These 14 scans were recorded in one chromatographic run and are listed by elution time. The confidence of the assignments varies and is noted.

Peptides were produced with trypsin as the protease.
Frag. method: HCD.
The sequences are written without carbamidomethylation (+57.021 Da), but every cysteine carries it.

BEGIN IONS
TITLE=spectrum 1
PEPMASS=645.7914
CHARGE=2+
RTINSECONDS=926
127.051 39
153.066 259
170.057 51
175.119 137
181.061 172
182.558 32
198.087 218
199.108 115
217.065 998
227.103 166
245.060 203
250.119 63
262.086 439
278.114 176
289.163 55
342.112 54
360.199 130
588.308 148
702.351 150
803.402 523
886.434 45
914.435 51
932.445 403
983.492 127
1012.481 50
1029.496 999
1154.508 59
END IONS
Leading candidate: M(+15.99)NPETNS(+27.99)IANR
How sure: probable
Competing matches: nothing close
Peak identities:
175.119	y(1)
198.087	b(2)-CH4SO
199.108	int. PE-CO
227.103	int. PE
245.060	b(2)-NH3
262.086	b(2)
289.163	y(2)
342.112	b(3)-NH3
360.199	y(3)
588.308	y(5)
702.351	y(6)
803.402	y(7)
914.435	y(8)-H2O
932.445	y(8)
1029.496	y(9)

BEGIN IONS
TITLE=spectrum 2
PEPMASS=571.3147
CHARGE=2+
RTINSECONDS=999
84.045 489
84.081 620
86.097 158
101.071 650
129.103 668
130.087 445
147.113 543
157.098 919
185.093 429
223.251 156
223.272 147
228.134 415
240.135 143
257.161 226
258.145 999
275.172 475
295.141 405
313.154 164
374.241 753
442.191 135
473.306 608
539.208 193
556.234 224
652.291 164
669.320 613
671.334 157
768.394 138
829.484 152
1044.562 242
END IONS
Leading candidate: PSQENIVVQK
How sure: secure
Competing matches: nothing close
Peak identities:
84.045	E-H2O immonium
84.081	K-NH3 immonium
86.097	L/I immonium
101.071	Q immonium
129.103	y(1)-H2O
130.087	y(1)-NH3
147.113	y(1)
157.098	a(2)
185.093	b(2)
228.134	int. NI
257.161	y(2)-H2O
258.145	y(2)-NH3
275.172	y(2)
295.141	b(3)-H2O
313.154	b(3)
374.241	y(3)
442.191	b(4)
473.306	y(4)
539.208	b(5)-NH3
556.234	b(5)
652.291	b(6)-NH3
669.320	b(6)
768.394	b(7)
829.484	y(7)
1044.562	y(9)

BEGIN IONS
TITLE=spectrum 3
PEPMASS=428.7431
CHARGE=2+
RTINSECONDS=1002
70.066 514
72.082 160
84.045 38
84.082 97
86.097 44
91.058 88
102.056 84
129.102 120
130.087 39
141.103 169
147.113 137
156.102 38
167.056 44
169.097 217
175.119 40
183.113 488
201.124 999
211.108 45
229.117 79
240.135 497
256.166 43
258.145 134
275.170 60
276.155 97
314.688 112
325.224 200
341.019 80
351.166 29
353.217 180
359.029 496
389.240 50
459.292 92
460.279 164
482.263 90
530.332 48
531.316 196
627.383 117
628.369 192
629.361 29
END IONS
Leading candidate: EVPAAIQ(+0.98)K
How sure: secure
Competing matches: nothing close
Peak identities:
70.066	P immonium
72.082	V immonium
84.045	E-H2O immonium
84.082	K-NH3 immonium
86.097	L/I immonium
102.056	a(1)
129.102	y(1)-H2O
130.087	y(1)-NH3
141.103	int. PA-CO
147.113	y(1)
169.097	int. PA
201.124	a(2)
211.108	b(2)-H2O
229.117	b(2)
240.135	int. PAA
256.166	int. AAI
258.145	y(2)-H2O
276.155	y(2)
314.688	y(6)²⁺
353.217	int. PAAI
389.240	y(3)
460.279	y(4)
482.263	int. PAAIQ(+0.98)
531.316	y(5)
628.369	y(6)

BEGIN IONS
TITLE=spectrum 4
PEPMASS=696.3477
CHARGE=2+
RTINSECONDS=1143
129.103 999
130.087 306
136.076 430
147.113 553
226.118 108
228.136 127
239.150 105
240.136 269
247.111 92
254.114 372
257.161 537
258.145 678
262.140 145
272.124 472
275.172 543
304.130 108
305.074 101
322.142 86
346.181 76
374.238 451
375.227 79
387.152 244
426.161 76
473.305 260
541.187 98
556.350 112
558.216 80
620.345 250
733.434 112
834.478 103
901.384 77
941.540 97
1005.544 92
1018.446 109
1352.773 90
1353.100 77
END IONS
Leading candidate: (+27.99)-KDDGNTIM(+15.99)VVQK
How sure: probable
Competing matches: nothing close
Peak identities:
129.103	a(1)
130.087	y(1)-NH3
147.113	y(1)
228.136	int. VQ
247.111	int. M(+15.99)V
254.114	b(2)-H2O
257.161	y(2)-H2O
258.145	y(2)-NH3
272.124	b(2)
275.172	y(2)
346.181	int. M(+15.99)VV
374.238	y(3)
387.152	b(3)
426.161	b(4)-H2O
473.305	y(4)
541.187	b(5)-NH3
556.350	y(5)-CH4SO
558.216	b(5)
620.345	y(5)
733.434	y(6)
834.478	y(7)
901.384	b(8)-H2O
941.540	y(9)-CH4SO
1005.544	y(9)
1018.446	b(9)

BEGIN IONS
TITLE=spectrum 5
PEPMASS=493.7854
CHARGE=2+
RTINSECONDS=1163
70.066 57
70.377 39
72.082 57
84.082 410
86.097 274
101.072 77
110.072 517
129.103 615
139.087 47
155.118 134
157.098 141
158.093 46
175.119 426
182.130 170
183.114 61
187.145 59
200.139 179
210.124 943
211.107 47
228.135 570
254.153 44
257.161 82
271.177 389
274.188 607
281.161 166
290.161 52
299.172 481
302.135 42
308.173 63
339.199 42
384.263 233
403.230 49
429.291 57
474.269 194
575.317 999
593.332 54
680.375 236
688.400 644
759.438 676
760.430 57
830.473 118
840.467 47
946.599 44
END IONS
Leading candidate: (+27.99)-KAAITAEVR
How sure: probable
Competing matches: nothing close
Peak identities:
72.082	V immonium
84.082	K-NH3 immonium
86.097	L/I immonium
129.103	a(1)
157.098	b(1)
158.093	y(1)-NH3
175.119	y(1)
200.139	a(2)
210.124	b(2)-H2O
211.107	b(2)-NH3
228.135	b(2)
257.161	y(2)-NH3
271.177	a(3)
274.188	y(2)
281.161	b(3)-H2O
299.172	b(3)
302.135	int. TAE
403.230	y(3)
474.269	y(4)
575.317	y(5)
688.400	y(6)
759.438	y(7)
830.473	y(8)

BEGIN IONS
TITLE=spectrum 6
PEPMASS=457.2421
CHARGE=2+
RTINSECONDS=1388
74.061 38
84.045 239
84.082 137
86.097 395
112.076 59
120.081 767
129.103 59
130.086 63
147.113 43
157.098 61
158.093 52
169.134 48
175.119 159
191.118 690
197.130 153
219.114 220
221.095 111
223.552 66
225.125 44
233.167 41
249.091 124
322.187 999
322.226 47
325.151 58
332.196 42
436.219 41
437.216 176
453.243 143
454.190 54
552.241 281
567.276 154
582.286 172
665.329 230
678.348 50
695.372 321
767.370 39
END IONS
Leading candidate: AFIEVGQK, carrying a sodium ion in place of a proton (+21.982 Da) at an undetermined site
How sure: probable
Competing matches: nothing close
Peak identities:
84.045	Q-NH3 immonium
84.082	K-NH3 immonium
86.097	L/I immonium
120.081	F immonium
129.103	y(1)-H2O
130.086	y(1)-NH3
147.113	y(1)
157.098	int. VG
191.118	a(2)
219.114	b(2)
332.196	b(3)
582.286	b(5)
678.348	y(6)-NH3
695.372	y(6)
767.370	b(7)

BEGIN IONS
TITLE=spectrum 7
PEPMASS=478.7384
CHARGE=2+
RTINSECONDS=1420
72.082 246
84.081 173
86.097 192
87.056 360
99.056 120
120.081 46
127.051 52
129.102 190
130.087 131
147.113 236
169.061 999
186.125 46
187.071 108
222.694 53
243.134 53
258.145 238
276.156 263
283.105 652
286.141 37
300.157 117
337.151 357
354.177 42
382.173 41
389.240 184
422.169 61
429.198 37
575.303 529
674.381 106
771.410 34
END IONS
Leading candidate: AN(-17.03)NVGELEK
How sure: favoured
Competing matches: ANN(-17.03)VGELEK [outside chance]
Positional isomers that this scan does not fully resolve.
Peak identities (top candidate):
72.082	V immonium
84.081	K-NH3 immonium
86.097	L/I immonium
87.056	N immonium
129.102	y(1)-H2O
130.087	y(1)-NH3
147.113	y(1)
169.061	b(2)
187.071	int. GE
243.134	int. EL
258.145	y(2)-H2O
276.156	y(2)
283.105	b(3)
286.141	int. VGE
300.157	int. GEL
354.177	a(4)
382.173	b(4)
389.240	y(3)
422.169	b(5)-NH3
429.198	int. GELE
575.303	y(5)

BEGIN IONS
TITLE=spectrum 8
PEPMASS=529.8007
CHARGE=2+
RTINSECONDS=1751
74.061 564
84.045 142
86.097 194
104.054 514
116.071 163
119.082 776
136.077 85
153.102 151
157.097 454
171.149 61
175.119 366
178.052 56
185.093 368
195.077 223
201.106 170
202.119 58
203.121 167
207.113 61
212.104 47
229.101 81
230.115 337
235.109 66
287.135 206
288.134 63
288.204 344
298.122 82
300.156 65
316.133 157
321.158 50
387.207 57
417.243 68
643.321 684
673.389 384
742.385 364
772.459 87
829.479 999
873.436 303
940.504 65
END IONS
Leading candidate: TQGVE(+14.02)LEIR
How sure: favoured
Competing matches: TQGVELE(+14.02)IR [outside chance]
Positional isomers that this scan does not fully resolve.
Peak identities (top candidate):
74.061	a(1)
84.045	E-H2O immonium
86.097	L/I immonium
157.097	int. GV
175.119	y(1)
202.119	a(2)
212.104	b(2)-H2O
230.115	b(2)
287.135	b(3)
288.204	y(2)
300.156	int. GVE(+14.02)
417.243	y(3)
673.389	y(5)
772.459	y(6)
829.479	y(7)
940.504	y(8)-NH3

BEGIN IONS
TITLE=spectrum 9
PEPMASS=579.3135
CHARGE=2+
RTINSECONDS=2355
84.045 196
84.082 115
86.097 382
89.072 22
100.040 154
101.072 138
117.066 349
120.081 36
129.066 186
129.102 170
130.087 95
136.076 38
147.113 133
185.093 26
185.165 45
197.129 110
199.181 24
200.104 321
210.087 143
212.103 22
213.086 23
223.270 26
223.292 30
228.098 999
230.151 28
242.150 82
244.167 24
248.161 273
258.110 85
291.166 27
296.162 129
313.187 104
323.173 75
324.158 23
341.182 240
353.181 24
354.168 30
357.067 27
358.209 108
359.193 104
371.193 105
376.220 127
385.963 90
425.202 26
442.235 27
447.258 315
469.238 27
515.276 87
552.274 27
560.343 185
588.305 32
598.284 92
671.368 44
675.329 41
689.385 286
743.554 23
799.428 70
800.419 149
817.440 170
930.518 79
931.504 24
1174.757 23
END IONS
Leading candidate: (+27.99)-AQLQEIAQTK
How sure: probable
Competing matches: nothing close
Peak identities:
84.045	E-H2O immonium
84.082	K-NH3 immonium
86.097	L/I immonium
100.040	b(1)
101.072	Q immonium
129.102	y(1)-H2O
130.087	y(1)-NH3
147.113	y(1)
200.104	a(2)
210.087	b(2)-H2O
228.098	b(2)
230.151	y(2)-H2O
242.150	int. QL
248.161	y(2)
258.110	int. QE
313.187	a(3)
323.173	b(3)-H2O
324.158	b(3)-NH3
341.182	b(3)
353.181	int. LQE-H2O
358.209	y(3)-H2O
359.193	y(3)-NH3
371.193	int. LQE
376.220	y(3)
447.258	y(4)
469.238	b(4)
560.343	y(5)
598.284	b(5)
671.368	y(6)-H2O
689.385	y(6)
799.428	y(7)-H2O
800.419	y(7)-NH3
817.440	y(7)
930.518	y(8)

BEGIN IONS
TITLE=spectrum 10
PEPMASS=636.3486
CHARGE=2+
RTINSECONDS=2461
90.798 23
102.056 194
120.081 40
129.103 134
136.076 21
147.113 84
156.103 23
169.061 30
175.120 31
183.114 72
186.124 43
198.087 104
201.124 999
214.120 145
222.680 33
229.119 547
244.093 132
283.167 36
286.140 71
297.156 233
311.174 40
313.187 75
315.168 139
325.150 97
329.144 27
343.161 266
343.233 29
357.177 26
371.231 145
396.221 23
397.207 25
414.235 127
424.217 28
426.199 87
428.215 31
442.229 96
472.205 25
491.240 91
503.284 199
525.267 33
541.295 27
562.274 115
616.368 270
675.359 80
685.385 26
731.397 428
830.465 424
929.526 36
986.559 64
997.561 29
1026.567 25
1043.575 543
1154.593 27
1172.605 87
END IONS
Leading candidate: VEGGVVDLNT(+27.99)LK
How sure: probable
Competing matches: nothing close
Peak identities:
102.056	E immonium
129.103	y(1)-H2O
147.113	y(1)
201.124	a(2)
214.120	int. GGV
229.119	b(2)
244.093	int. NT(+27.99)
286.140	b(3)
313.187	int. GGVV
315.168	a(4)
325.150	b(4)-H2O
343.161	b(4)
357.177	int. LNT(+27.99)
371.231	y(3)-H2O
414.235	a(5)
424.217	b(5)-H2O
442.229	b(5)
472.205	int. DLNT(+27.99)
503.284	y(4)
541.295	b(6)
616.368	y(5)
731.397	y(6)
830.465	y(7)
929.526	y(8)
986.559	y(9)
1043.575	y(10)
1172.605	y(11)

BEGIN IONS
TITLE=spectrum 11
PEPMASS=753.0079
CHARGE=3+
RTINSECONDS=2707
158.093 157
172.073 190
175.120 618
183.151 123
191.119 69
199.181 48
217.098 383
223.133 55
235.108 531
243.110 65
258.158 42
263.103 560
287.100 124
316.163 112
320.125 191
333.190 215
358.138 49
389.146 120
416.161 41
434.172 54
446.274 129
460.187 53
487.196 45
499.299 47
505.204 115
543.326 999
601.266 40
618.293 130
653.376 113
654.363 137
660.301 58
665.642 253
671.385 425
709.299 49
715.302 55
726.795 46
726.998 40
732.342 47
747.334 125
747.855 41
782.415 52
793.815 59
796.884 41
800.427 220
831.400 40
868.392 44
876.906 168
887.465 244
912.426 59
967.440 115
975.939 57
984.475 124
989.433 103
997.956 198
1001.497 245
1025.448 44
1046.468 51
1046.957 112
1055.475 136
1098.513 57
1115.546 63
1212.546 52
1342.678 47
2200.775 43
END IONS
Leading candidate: no reliable match

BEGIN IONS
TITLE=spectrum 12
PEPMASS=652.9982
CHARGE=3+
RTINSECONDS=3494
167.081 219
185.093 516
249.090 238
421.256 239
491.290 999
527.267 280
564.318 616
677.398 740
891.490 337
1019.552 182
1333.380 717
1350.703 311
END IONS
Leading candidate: M(+15.99)ETTKPSFQDVLE(+14.02)FVR
How sure: uncertain
Competing matches: nothing close
Peak identities:
167.081	int. PS-H2O
185.093	int. PS
249.090	a(2)
421.256	y(3)
564.318	y(4)
677.398	y(5)
891.490	y(7)
1019.552	y(8)
1350.703	y(11)

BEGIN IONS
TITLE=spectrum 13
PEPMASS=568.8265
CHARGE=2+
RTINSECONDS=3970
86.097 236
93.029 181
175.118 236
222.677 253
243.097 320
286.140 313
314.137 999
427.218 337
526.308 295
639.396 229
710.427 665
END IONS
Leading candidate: (+27.99)-VDALALITHR
How sure: probable
Competing matches: nothing close
Peak identities:
86.097	L/I immonium
175.118	y(1)
243.097	b(2)
286.140	a(3)
314.137	b(3)
427.218	b(4)
526.308	y(4)
639.396	y(5)
710.427	y(6)

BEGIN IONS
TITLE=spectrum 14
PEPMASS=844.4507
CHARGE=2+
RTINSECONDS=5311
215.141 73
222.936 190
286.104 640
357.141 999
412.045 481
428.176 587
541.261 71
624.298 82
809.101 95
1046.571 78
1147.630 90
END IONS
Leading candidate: (+27.99)-GAEAALTALEM(+15.99)INVLK
How sure: uncertain
Competing matches: nothing close
Peak identities:
286.104	b(3)
357.141	b(4)
428.176	b(5)
541.261	b(6)
624.298	b(7)-H2O
1046.571	y(9)
1147.630	y(10)